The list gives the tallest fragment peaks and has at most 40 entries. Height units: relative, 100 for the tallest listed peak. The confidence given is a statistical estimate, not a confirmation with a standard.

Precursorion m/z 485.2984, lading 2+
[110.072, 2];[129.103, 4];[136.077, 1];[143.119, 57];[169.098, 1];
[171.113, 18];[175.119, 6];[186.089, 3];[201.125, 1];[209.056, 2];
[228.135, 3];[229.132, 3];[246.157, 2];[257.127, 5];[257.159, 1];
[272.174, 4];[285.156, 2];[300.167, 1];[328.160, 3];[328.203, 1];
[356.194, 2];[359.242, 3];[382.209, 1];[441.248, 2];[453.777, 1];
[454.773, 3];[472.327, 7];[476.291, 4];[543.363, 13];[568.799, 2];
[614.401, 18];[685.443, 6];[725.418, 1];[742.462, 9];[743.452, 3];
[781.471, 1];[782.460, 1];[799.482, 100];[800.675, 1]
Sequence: AVGGAAALIAR [50%]; alternatively AVGGAAALLAR [50%]
Observed mass: 968.582 Da
Annotated peaks, taking the likeliest candidate: 175.12 y(1) | 246.16 y(2) | 359.24 y(3) | 472.33 y(4) | 543.36 y(5) | 614.40 y(6) | 685.44 y(7) | 742.46 y(8) | 799.48 y(9) | 171.11 b(2) | 228.14 b(3) | 285.16 b(4) | 356.19 b(5) | 229.13 y(2)-NH3 | 782.46 y(9)-NH3 | 143.12 a(2) | 257.16 a(4) | 476.29 p-H2O++ | 186.09 int(GGA) | 257.13 int(GGAA)

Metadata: Species of origin: Desulfofundulus sp. TPOSR. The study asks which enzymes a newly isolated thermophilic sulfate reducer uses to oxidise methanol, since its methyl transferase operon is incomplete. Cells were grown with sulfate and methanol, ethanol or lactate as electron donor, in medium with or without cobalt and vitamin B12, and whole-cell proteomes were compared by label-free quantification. The sample: strain: TPOSR (DSM 110707); genome: GCF_011393055.1; material: cells; treatment: lactate (20 mM) as electron donor; time: mid-exponential phase. The protease used was trypsin. How were the spectra acquired? On Orbitrap Exploris 480, using HCD.